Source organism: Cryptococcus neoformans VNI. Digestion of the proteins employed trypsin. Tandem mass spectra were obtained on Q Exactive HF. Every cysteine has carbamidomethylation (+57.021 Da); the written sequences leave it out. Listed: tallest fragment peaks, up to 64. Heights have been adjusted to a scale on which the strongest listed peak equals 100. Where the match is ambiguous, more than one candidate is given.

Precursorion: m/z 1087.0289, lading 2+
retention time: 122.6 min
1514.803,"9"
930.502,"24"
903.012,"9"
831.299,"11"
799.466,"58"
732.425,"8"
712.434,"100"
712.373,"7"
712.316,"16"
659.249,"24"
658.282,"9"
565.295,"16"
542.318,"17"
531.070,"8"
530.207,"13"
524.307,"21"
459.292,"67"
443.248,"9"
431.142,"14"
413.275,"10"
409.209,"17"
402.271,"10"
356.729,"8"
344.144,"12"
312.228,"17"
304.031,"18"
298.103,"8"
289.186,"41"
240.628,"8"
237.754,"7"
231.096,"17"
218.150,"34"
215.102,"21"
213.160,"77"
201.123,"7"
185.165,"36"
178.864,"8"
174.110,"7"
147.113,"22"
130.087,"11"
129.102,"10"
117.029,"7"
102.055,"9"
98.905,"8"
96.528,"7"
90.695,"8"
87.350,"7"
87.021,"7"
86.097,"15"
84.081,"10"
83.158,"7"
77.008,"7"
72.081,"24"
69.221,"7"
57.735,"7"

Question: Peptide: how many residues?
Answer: 21 residues.

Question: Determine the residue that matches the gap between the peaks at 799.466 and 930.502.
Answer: A gap of 131.036 fits methionine (M), residue mass 131.040.

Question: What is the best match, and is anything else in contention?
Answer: VDEGEEGDWLIMSPGVGLAAK
ID confidence: confident, 99%

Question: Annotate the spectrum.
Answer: 72.081 [imm V], 84.081 [imm K-17], 86.097 [imm L/I], 102.055 [imm E], 129.102 [y1-18], 130.087 [y1-17], 147.113 [y1], 201.123 [y2-17], 215.102 [b2], 218.150 [y2], 289.186 [y3], 344.144 [b3], 402.271 [y4], 431.142 [internal DEGE], 459.292 [y5], 530.207 [b5], 659.249 [b6], 712.434 [y8], 799.466 [y9], 831.299 [b8], 930.502 [y10], 1514.803 [y15]

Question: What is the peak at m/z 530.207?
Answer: The peak at m/z 530.207 is b5: the first 5 residues (VDEGE), charge 1+.

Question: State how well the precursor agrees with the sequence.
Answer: theoretical_mz=1087.0277; error=+1.1 ppm.